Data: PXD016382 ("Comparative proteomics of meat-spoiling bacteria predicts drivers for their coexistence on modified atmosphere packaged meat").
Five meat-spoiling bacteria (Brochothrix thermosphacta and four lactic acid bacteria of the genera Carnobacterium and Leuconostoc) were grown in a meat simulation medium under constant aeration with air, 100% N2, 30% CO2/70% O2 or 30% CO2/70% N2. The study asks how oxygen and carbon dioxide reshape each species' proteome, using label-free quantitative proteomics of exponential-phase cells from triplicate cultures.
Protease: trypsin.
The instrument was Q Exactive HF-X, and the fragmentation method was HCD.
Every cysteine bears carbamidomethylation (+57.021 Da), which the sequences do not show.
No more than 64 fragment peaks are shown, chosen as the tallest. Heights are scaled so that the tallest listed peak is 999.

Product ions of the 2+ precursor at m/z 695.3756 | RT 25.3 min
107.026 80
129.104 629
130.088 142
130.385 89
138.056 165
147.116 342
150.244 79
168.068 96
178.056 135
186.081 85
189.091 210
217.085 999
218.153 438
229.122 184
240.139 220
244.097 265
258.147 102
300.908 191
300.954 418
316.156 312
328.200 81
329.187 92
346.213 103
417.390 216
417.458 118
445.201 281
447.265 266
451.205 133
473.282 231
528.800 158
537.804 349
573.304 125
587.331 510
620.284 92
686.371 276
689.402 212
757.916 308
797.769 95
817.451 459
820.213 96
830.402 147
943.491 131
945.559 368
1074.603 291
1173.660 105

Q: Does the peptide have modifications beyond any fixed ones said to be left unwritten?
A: Modifications to report: none.

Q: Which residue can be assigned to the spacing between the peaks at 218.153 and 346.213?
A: Taking the difference yields 128.060, in agreement with glutamine (Q), residue mass 128.059.

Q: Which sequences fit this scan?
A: SEVEKQEITQAK
Estimated confidence: very strong, 99%

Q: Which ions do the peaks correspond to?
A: 147.116 is y1+, 218.153 is y2+, 346.213 is y3+, 447.265 is y4+, 689.402 is y6+, 817.451 is y7+, 945.559 is y8+, 473.282 is y8++, 1074.603 is y9+, 537.804 is y9++, 1173.660 is y10+, 587.331 is y10++, 217.085 is b2+, 316.156 is b3+, 445.201 is b4+, 573.304 is b5+, 830.402 is b7+, 943.491 is b8+, 129.104 is y1-H2O+, 130.088 is y1-NH3+, 328.200 is y3-H2O+, 329.187 is y3-NH3+, 528.800 is y9-H2O++, 189.091 is a2+, 686.371 is prec-H2O++, 229.122 is internal EV, 240.139 is internal EK-H2O, 258.147 is internal EK